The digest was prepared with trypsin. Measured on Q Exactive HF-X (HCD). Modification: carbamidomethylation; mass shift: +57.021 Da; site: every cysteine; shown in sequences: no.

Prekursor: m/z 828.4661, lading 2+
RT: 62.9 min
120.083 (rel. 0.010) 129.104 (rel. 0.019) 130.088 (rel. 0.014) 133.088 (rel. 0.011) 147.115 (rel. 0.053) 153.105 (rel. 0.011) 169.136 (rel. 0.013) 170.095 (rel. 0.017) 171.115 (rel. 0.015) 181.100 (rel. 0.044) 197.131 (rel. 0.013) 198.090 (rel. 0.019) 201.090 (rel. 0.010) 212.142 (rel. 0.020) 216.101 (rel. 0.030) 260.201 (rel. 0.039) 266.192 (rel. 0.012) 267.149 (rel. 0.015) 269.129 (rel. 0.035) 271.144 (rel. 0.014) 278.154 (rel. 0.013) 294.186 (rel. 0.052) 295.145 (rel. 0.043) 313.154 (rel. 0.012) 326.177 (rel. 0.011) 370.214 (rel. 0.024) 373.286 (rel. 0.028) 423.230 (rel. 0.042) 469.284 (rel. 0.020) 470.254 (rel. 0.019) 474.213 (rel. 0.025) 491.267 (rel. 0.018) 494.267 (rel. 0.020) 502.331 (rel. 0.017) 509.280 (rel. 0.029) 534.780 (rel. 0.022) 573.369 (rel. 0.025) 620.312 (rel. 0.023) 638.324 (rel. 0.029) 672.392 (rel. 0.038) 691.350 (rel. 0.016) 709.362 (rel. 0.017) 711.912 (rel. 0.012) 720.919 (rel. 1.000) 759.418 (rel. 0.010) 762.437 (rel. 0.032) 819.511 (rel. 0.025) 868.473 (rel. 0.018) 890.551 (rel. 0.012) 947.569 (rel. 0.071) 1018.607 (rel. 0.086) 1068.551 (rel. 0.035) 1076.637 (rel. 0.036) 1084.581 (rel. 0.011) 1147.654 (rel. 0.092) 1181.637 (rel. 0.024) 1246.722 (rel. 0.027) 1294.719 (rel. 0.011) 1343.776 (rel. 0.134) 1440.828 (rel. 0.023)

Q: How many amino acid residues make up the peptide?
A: 17 residues in total.

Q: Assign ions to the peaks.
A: {"720.919": "y14^2+", "1343.776": "y13", "1147.654": "y11", "1018.607": "y10", "947.569": "y9", "147.115": "y1", "294.186": "internal PPV", "295.145": "b4-18", "423.230": "internal PPVE", "260.201": "y2", "672.392": "y13^2+", "762.437": "y15-18^2+", "216.101": "b3", "638.324": "b7", "509.280": "b6", "373.286": "y3", "1246.722": "y12", "573.369": "y5", "819.511": "y7", "620.312": "b7-18", "1440.828": "y14", "494.267": "internal PPVEA", "198.090": "b3-18", "129.104": "y1-18", "491.267": "b6-18", "502.331": "y4", "709.362": "b8", "691.350": "b8-18", "171.115": "internal VA", "130.088": "y1-17", "197.131": "internal PV", "169.136": "internal PV-28", "711.912": "y14-18^2+", "890.551": "y8", "313.154": "b4", "326.177": "internal PVE", "201.090": "internal EA", "120.083": "immonium F"}

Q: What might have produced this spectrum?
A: GGTPPVEAGAFVAELIK
Confidence in the match: confident
Runners-up: none close

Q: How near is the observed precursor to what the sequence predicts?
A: Computed m/z 828.4538, giving +14.9 ppm error.

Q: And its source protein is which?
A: Ethanolamine ammonia-lyase small subunit (eutC, A0A1D2LYJ2, Brochothrix thermosphacta), residues 266 to 282.

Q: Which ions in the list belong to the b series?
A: b3, b4, b6, b7 and b8.

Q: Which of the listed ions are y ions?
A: y1, y2, y3, y4, y5, y7, y8, y9, y10, y11, y12, y13 and y14.